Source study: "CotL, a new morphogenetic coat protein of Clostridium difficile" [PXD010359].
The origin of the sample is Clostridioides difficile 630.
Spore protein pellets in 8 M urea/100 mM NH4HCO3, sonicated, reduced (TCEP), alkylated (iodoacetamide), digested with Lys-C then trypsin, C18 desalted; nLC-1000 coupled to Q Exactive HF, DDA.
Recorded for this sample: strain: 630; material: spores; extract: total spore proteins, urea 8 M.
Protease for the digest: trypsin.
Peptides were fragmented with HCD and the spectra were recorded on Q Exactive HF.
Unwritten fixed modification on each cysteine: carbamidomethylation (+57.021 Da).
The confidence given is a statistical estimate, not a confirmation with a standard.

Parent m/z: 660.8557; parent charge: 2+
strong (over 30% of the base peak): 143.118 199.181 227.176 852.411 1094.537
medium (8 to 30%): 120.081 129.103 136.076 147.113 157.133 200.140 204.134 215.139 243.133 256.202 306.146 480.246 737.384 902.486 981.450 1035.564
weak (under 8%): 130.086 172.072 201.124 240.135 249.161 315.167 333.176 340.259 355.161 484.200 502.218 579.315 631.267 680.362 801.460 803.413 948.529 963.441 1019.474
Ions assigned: y(1) +K at 147.11, y(2) +G at 204.13, y(3) +E at 333.18, y(4) +F at 480.25, y(5) +V at 579.32, y(6) +T at 680.36, y(7) +G at 737.38, y(8) +D at 852.41, y(9) +E at 981.45, y(10) +L at 1094.54, b(2) +LI at 227.18, b(3) +L at 340.26, y(1)-H2O at 129.10, y(1)-NH3 at 130.09, y(3)-H2O at 315.17, y(9)-H2O at 963.44, a(2) at 199.18, int. TV at 201.12, int. LE-CO at 215.14, int. LE at 243.13, F immonium at 120.08
Best hit: LILEDGTVFEGK
Chance of being right: 0.99
Other candidates: none in contention
Chemical formula: C60H97N13O20
Monoisotopic mass: 1319.6973 Da
Mass error: -0.3 ppm
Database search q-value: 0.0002
Protein's organism: Clostridioides difficile
Neutral mass: 1319.697 Da
Order not shown by the fragments: none